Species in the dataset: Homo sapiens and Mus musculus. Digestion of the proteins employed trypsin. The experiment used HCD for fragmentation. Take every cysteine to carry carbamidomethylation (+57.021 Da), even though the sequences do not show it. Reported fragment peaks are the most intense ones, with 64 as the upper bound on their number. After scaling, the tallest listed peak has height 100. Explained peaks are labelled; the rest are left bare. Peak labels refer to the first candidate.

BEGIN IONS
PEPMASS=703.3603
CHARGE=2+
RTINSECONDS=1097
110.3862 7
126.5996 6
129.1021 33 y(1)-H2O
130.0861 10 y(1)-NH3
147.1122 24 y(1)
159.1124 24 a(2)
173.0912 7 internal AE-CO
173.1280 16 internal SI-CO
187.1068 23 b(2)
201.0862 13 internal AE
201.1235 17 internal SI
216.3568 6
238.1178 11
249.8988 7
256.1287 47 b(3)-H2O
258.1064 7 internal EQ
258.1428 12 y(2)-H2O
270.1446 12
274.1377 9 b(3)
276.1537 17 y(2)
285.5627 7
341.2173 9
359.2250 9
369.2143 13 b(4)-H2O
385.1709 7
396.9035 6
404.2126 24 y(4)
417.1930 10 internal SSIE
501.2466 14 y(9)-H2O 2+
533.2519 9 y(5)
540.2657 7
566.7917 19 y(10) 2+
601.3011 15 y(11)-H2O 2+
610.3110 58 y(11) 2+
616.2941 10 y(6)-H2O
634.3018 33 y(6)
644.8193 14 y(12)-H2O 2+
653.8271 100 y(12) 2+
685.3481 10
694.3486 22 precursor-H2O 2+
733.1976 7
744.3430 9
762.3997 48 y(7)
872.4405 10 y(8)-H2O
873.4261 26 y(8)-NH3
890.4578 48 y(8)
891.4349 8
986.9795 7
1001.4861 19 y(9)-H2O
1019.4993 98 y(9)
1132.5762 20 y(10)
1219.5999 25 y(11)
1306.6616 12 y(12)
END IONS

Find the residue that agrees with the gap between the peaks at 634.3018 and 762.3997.
The distance between the peaks is 128.0979, which fits the residue mass of lysine (K), 128.0950.

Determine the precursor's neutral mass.
1404.706 Da. Working: subtract the proton mass 1.00728 from the m/z, then multiply by 2.

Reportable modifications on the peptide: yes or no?
No, none.

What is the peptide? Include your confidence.
VSSIEQKTEGAEK
Est. probability: 99%

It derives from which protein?
14-3-3 protein zeta/delta (YWHAZ, P63104, Homo sapiens), residues 62 to 74; it is shared, with other genes numbering 2.

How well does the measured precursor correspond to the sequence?
The calculated m/z equals 703.3621; accordingly, the error equals -2.6 ppm.